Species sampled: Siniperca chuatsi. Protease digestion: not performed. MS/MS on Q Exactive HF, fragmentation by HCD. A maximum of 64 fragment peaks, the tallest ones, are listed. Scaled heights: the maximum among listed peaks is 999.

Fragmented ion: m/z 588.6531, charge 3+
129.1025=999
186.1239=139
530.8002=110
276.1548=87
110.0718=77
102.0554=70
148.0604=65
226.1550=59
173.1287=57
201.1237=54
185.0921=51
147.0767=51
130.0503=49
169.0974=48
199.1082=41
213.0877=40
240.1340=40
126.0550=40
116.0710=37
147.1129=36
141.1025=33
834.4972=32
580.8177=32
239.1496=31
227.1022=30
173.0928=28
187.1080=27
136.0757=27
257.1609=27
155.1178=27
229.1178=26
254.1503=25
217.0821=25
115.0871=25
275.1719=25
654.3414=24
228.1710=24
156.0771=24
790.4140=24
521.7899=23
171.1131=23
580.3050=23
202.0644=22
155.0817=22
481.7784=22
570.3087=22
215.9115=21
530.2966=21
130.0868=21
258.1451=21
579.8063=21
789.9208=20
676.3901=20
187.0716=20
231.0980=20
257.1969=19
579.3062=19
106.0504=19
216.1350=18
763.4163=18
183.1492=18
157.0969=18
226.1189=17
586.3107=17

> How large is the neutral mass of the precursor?
Using (m/z − 1.00728) × 3, the mass is 1762.937 Da.

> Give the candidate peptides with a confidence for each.
GKATVETDTGKTVTVKE, 0.99

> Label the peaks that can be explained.
y(1) +E: 148.0604
y(2) +K: 276.1548
y(6): 676.3901
y(9)(2+) +TGK: 481.7784
y(12)(2+) +ETD: 654.3414
y(15)(2+) +ATV: 789.9208
b(2) +GK: 186.1239
b(3) +A: 257.1609
b(6) +TVE: 586.3107
y(1)-H2O: 130.0503
y(2)-H2O: 258.1451
y(10)-H2O(2+): 530.2966
y(11)-H2O(2+): 580.8177
b(2)-NH3: 169.0974
b(3)-H2O: 239.1496
b(3)-NH3: 240.1340
imm E: 102.0554

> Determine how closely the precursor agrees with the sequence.
m/z calculated: 588.6510. Resulting error: +3.5 ppm.

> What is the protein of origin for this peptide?
Fast skeletal muscle myosin heavy chain isoform 2 (G0YU49), residues 58 to 74 (other genes whose proteins hold it: 3).

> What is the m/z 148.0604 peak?
The ion observed at m/z 148.0604 is y(1). It represents the last residue (E), charge 1+.

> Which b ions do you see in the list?
b2, b3 and b6.